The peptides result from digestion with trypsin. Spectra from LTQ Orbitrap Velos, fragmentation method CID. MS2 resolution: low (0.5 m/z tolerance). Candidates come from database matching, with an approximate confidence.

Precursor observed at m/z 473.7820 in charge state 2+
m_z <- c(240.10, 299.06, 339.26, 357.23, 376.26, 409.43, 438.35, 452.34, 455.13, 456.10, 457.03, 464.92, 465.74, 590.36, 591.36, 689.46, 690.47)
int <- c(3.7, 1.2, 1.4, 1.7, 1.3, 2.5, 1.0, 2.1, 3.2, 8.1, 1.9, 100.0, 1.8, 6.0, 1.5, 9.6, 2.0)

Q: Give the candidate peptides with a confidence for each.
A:
#1 EKVLTSAAK 0.99

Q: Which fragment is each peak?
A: {"590.36": "y6", "689.46": "y7", "409.43": "y8²⁺", "240.10": "b2-H2O", "452.34": "b4-H2O", "464.92": "precursor-H2O²⁺", "591.36": "y6+i", "690.47": "y7+i"}